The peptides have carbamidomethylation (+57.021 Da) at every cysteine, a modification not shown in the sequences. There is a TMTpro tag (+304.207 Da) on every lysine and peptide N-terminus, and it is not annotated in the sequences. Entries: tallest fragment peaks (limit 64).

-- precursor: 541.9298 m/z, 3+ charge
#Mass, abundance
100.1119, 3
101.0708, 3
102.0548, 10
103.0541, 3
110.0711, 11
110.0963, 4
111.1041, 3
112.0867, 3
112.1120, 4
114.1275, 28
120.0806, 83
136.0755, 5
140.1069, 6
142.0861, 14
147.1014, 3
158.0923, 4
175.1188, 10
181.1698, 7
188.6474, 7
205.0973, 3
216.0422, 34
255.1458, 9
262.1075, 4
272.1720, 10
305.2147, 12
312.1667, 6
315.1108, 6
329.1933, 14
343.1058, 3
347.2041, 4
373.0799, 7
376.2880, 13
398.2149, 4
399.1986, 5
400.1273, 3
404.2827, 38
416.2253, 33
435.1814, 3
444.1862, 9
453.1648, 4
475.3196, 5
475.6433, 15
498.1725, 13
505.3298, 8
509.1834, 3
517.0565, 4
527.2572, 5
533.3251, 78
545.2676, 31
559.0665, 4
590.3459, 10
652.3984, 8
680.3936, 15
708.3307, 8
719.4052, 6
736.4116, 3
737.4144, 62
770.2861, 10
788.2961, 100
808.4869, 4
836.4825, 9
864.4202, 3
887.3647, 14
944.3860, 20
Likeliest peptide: VEFGVY(+79.97)ESGPR
Est. probability: 99%
Backbone bonds with an ion: 10 of 10 | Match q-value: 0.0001 | Protein match: Phosphoinositide 3-kinase adapter protein 1 (PIK3AP1, Q6ZUJ8) | Species: Homo sapiens | Observed mass: 1622.768 Da | Stretches of unproven order: none
Assigned peaks: 175.1188 = y1 | 272.1720 = y2 | 329.1933 = y3 | 416.2253 = y4 | 545.2676 = y5 | 788.2961 = y6 | 887.3647 = y7 | 444.1862 = y7^2 | 944.3860 = y8 | 404.2827 = b1 | 533.3251 = b2 | 680.3936 = b3 | 737.4144 = b4 | 836.4825 = b5 | 158.0923 = y1-17 | 255.1458 = y2-17 | 312.1667 = y3-17 | 398.2149 = y4-18 | 399.1986 = y4-17 | 527.2572 = y5-18 | 770.2861 = y6-18 | 435.1814 = y7-18^2 | 719.4052 = b4-18 | 376.2880 = a1 | 505.3298 = a2 | 652.3984 = a3 | 808.4869 = a5 | 205.0973 = int. FG | 315.1108 = int. VY(+79.97)-28 | 343.1058 = int. VY(+79.97) | 373.0799 = int. Y(+79.97)E | 400.1273 = int. GVY(+79.97) | 102.0548 = imm. E | 112.0867 = imm. R-17 | 120.0806 = imm. F | 136.0755 = imm. Y | 216.0422 = imm. Y(ph) | 305.2147 = whole tag

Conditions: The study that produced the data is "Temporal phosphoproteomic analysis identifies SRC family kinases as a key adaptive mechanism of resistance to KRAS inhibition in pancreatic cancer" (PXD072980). Organism of origin: Homo sapiens. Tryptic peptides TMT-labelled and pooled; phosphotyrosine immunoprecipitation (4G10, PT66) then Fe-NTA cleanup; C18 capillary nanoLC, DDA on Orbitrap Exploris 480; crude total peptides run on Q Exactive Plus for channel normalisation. Experimental condition: strain: Panc 04.03; material: pancreatic cancer cells. Proteolytic enzyme: trypsin. Precursors were fragmented using HCD; instrument: Orbitrap Exploris 480.